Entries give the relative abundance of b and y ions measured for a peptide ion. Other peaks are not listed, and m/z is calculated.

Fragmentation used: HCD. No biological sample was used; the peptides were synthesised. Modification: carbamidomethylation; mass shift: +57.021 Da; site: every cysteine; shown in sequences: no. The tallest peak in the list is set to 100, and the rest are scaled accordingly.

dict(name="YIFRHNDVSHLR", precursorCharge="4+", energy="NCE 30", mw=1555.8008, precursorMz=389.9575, mz_array=np.array([175.119,213.135,256.651,277.155,288.203,306.185,363.698,378.536,420.720,425.262,427.558,465.253,473.730,489.249,512.294,567.300,611.362,640.834,726.389,840.432,977.491]), intensity_array=np.array([24,20,19,4,32,12,3,2,4,36,40,15,10,5,100,9,26,38,11,7,1]), label=["y1","y3²⁺","y4²⁺","b2","y2","y5²⁺","y6²⁺","y9³⁺","y7²⁺","y3","y10³⁺","y11³⁺","b7²⁺","y8²⁺","y4","y9²⁺","y5","y10²⁺","y6","y7","y8"])

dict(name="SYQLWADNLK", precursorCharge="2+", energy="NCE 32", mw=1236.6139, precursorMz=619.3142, mz_array=np.array([147.113,251.103,260.197,373.695,374.240,379.161,489.267,492.245,560.304,678.325,746.383,859.467,987.526]), intensity_array=np.array([11,39,9,5,20,42,27,9,62,2,100,61,20]), label=["y1","b2","y2","y6²⁺","y3","b3","y4","b4","y5","b5","y6","y7","y8"])

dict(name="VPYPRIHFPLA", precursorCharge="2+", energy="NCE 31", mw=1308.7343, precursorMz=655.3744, mz_array=np.array([197.128,203.139,300.192,360.192,432.248,447.260,475.782,505.782,554.309,557.314,605.840,610.851,863.489,950.557,1010.557,1113.620,1210.673]), intensity_array=np.array([15,10,79,5,22,18,7,34,23,5,45,18,40,51,100,27,17]), label=["b2","y2","y3","b3","b7²⁺","y4","y8²⁺","b8²⁺","b9²⁺","y9²⁺","y10²⁺","b10²⁺","b7","y8","b8","y9","y10"])

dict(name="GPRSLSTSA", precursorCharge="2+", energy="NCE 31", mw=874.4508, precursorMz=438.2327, mz_array=np.array([177.087,256.153,278.135,299.669,311.183,350.193,393.709,398.215,511.299,598.331,699.378,786.410]), intensity_array=np.array([100,3,6,4,8,2,2,11,35,58,71,18]), label=["y2","b5²⁺","y3","b6²⁺","b3","b7²⁺","b8²⁺","b4","b5","b6","b7","b8"])

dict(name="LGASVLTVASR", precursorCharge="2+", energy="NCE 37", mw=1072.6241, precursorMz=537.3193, mz_array=np.array([171.113,175.119,242.150,262.151,329.182,333.188,428.250,432.257,533.304,646.388,745.457,832.489,903.526,960.547]), intensity_array=np.array([47,11,14,4,6,11,2,16,60,100,29,41,16,38]), label=["b2","y1","b3","y2","b4","y3","b5","y4","y5","y6","y7","y8","y9","y10"])

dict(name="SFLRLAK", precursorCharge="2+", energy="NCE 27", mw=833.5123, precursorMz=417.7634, mz_array=np.array([147.113,218.150,235.108,252.650,300.713,309.192,331.234,344.711,348.192,374.247,487.335,504.293,600.419,617.377,688.414,747.488]), intensity_array=np.array([34,9,23,2,5,2,3,2,1,28,18,17,100,17,56,8]), label=["y1","y2","b2","b4²⁺","y5²⁺","b5²⁺","y3","b6²⁺","b3","y6²⁺","y4","b4","y5","b5","b6","y6"])

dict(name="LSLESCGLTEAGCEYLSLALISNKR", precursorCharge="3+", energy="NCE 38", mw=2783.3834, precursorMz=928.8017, mz_array=np.array([175.119,201.123,303.214,417.257,443.250,504.289,617.373,730.457,801.494,914.578,1001.610,1114.694,1277.758,1406.800,1566.831,1623.852,1694.889]), intensity_array=np.array([57,49,9,11,5,59,48,49,67,41,100,41,33,12,7,22,11]), label=["y1","b2","y2","y3","b4","y4","y5","y6","y7","y8","y9","y10","y11","y12","y13","y14","y15"])